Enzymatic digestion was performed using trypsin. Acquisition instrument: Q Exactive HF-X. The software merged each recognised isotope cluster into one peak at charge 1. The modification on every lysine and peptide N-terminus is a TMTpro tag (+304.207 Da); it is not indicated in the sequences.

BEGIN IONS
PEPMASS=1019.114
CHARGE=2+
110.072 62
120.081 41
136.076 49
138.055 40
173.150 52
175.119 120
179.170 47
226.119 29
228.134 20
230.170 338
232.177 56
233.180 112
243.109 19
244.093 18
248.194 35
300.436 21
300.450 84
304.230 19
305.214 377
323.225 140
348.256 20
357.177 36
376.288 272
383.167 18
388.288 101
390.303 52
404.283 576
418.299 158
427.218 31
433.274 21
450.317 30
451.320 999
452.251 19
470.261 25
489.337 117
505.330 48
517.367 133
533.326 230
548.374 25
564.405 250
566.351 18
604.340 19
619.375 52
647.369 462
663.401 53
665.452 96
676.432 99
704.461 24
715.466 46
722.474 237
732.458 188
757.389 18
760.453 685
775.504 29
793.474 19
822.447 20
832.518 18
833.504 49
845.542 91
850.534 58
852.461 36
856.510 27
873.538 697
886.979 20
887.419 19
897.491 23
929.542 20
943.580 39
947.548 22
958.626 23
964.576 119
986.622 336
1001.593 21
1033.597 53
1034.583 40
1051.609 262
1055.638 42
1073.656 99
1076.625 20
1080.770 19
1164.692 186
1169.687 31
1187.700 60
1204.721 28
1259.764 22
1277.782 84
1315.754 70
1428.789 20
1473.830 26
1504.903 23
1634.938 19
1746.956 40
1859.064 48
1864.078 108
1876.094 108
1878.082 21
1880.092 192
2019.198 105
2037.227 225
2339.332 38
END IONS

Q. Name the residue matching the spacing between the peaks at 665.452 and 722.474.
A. The step is 57.022; glycine (G) has residue mass 57.021 and matches it.

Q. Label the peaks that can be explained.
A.
* 451.320 = y(1) +K
* 564.405 = y(2) +I
* 665.452 = y(3) +T
* 722.474 = y(4) +G
* 850.534 = y(5) +Q
* 964.576 = y(6) +N
* 1051.609 = y(7) +S
* 1164.692 = y(8) +L
* 1277.782 = y(9) +L
* 1504.903 = y(11) +NL
* 404.283 = b(1) +V
* 533.326 = b(2) +E
* 647.369 = b(3) +N
* 760.453 = b(4) +L
* 873.538 = b(5) +L
* 986.622 = b(6) +L
* 1073.656 = b(7) +S
* 1187.700 = b(8) +N
* 1315.754 = b(9) +Q
* 1473.830 = b(11) +GT
* 704.461 = y(4)-18
* 832.518 = y(5)-18
* 833.504 = y(5)-17
* 947.548 = y(6)-17
* 1033.597 = y(7)-18
* 1034.583 = y(7)-17
* 1259.764 = y(9)-18
* 856.510 = b(5)-17
* 1055.638 = b(7)-18
* 1169.687 = b(8)-18
* 376.288 = a(1)
* 505.330 = a(2)
* 619.375 = a(3)
* 732.458 = a(4)
* 845.542 = a(5)
* 958.626 = a(6)
* 2037.227 = parent
* 228.134 = internal-NL
* 243.109 = internal-NQ
* 244.093 = internal-EN
* 357.177 = internal-ENL
* 470.261 = internal-ENLL
* 305.214 = whole tag

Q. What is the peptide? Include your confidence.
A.
1) VENLLLSNQGTIK, 99%

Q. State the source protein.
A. Cyclin-G-associated kinase (GAK, O14976), residues 176 to 188.